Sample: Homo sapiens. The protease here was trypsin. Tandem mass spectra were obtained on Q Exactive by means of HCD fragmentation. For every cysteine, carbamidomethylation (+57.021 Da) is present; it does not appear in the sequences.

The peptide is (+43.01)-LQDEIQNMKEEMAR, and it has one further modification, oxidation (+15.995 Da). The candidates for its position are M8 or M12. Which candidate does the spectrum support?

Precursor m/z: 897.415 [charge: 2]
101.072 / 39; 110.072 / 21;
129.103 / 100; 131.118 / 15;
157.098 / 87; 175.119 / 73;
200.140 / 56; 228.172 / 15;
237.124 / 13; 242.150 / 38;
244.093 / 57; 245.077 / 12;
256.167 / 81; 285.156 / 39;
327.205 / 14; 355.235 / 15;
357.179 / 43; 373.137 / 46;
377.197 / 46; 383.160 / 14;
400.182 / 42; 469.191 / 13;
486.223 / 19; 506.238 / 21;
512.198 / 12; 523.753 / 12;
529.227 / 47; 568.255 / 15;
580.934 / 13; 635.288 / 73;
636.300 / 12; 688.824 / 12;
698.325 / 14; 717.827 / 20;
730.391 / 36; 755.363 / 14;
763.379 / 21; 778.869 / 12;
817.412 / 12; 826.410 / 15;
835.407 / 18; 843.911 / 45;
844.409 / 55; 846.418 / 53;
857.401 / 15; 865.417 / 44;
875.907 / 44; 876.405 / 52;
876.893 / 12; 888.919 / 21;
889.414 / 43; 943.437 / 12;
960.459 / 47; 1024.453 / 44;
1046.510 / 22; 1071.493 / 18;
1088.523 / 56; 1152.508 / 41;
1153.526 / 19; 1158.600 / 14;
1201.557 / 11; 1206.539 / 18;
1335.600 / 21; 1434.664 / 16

The modification lies on M8, hence (+43.01)-LQDEIQNM(+15.99)KEEMAR. M8 fits y3 at 377.197, y5 at 635.288 and y6 at 763.379; the alternative, M12, fails to.

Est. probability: 0.90
Matched peaks: 175.119 -> y1; 377.197 -> y3; 506.238 -> y4; 635.288 -> y5; 763.379 -> y6; 1024.453 -> y8; 1152.508 -> y9; 157.098 -> b1; 285.156 -> b2; 400.182 -> b3; 529.227 -> b4; 846.418 -> y7-CH4SO; 960.459 -> y8-CH4SO; 1088.523 -> y9-CH4SO; 568.255 -> y9-NH3++; 688.824 -> y11-H2O++; 383.160 -> b3-NH3; 512.198 -> b4-NH3; 129.103 -> a1; 865.417 -> precursor-CH4SO++; 373.137 -> int(QDE); 486.223 -> int(QDEI); 101.072 -> imm(Q)